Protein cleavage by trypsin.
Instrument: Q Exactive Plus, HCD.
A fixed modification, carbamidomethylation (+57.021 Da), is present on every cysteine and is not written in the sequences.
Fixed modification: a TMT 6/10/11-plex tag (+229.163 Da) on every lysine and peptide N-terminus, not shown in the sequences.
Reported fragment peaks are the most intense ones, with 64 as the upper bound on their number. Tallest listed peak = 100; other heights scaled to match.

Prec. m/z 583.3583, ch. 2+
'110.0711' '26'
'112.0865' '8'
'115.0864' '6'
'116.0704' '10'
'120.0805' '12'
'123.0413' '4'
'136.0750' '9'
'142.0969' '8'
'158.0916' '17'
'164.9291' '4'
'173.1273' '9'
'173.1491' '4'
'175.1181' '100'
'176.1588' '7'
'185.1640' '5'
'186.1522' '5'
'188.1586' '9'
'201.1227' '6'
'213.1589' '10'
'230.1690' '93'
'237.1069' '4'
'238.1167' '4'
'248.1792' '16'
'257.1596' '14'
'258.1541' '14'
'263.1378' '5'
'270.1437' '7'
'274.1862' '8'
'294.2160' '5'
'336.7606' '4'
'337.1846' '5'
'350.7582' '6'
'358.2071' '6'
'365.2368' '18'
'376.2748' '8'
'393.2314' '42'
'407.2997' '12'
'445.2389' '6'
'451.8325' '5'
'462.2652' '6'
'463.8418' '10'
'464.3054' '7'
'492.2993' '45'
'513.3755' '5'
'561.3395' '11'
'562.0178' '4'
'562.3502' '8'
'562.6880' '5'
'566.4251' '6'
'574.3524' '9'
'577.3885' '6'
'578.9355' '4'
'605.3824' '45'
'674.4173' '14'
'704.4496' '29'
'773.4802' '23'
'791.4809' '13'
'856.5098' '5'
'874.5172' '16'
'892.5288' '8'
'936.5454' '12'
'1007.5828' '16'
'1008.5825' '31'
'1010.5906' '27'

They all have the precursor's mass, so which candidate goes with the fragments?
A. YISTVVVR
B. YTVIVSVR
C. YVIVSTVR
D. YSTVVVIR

Choose C, YVIVSTVR.

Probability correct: 99%
Ion assignments: [(175.1181, "y1"), (274.1862, "y2"), (462.2652, "y4"), (674.4173, "y6"), (773.4802, "y7"), (393.2314, "b1"), (492.2993, "b2"), (605.3824, "b3"), (704.4496, "b4"), (791.4809, "b5"), (892.5288, "b6"), (158.0916, "y1-NH3"), (257.1596, "y2-NH3"), (358.2071, "y3-NH3"), (445.2389, "y4-NH3"), (874.5172, "b6-H2O"), (365.2368, "a1"), (464.3054, "a2"), (577.3885, "a3"), (574.3524, "precursor-H2O^2"), (173.1273, "internal TV-CO"), (185.1640, "internal VI-CO"), (201.1227, "internal TV"), (213.1589, "internal VI"), (112.0865, "R-NH3 immonium"), (136.0750, "Y immonium"), (230.1690, "cleaved tag")]